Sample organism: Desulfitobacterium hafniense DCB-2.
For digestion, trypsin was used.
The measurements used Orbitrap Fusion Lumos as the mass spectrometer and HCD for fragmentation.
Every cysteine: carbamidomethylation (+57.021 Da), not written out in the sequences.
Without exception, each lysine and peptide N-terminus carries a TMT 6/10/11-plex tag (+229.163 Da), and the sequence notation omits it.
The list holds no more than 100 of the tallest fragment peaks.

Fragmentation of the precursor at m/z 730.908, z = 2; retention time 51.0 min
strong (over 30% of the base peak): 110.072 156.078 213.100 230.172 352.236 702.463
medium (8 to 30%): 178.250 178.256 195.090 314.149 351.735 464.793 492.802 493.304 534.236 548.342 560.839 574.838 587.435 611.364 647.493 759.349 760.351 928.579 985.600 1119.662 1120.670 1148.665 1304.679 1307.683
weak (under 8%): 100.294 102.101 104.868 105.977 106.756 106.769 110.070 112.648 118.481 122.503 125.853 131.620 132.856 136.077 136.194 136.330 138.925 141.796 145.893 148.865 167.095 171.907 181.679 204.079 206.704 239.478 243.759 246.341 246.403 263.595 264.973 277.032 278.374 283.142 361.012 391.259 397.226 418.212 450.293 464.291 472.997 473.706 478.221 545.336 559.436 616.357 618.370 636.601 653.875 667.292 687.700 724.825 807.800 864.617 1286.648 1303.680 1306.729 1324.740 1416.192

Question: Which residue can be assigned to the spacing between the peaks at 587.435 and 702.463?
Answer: The gap amounts to 115.028; the matching residue is aspartate (D) at residue mass 115.027.

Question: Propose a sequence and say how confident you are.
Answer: KDPQGYTGH (0.99)

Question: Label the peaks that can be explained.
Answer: 110.072 imm. H | 136.077 imm. Y | 156.078 y1 | 195.090 y2-H2O | 213.100 y2 | 230.172 intact tag | 283.142 int. PQG | 314.149 y3 | 464.291 b4++ | 492.802 b5++ | 534.236 y5 | 559.436 a1 | 587.435 b1 | 702.463 b2 | 759.349 y7